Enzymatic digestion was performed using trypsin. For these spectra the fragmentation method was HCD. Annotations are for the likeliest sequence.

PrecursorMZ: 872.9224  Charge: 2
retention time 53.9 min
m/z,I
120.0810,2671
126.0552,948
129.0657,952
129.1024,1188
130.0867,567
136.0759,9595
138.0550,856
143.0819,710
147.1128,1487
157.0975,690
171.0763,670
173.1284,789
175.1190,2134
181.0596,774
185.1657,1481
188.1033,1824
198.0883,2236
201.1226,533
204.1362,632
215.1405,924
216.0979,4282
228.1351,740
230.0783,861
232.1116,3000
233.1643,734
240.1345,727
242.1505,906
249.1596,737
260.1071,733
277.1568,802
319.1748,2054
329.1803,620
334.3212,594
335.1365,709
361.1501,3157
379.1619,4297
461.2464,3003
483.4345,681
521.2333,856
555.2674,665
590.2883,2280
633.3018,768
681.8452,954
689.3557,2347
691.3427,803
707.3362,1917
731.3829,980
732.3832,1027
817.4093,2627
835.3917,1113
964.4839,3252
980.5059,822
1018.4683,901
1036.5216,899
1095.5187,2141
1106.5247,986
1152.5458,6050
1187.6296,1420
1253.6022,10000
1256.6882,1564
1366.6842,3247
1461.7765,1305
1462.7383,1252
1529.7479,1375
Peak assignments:
| m/z | ion |
|---|---|
| 175.1190 | y1 |
| 461.2464 | y5 |
| 590.2883 | y6 |
| 689.3557 | y7 |
| 817.4093 | y8 |
| 964.4839 | y9 |
| 1095.5187 | y10 |
| 1152.5458 | y11 |
| 1253.6022 | y12 |
| 1366.6842 | y13 |
| 1529.7479 | y14 |
| 216.0979 | b2 |
| 379.1619 | b3 |
| 198.0883 | b2-H2O |
| 361.1501 | b3-H2O |
| 188.1033 | a2 |
| 215.1405 | internal IT |
| 228.1351 | internal QV |
| 249.1596 | internal YI-CO |
| 277.1568 | internal YI |
| 120.0810 | F immonium |
| 136.0759 | Y immonium |
Interpretation: NTYITGMFQVEGGTAR, probability 0.99
Modified residues: none | Formula: C75H117N21O25S | Intensity explained: 62% | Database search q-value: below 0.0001 | Measured neutral mass: 1743.830 Da | Stretches of unproven order: N1-T2, G12-A15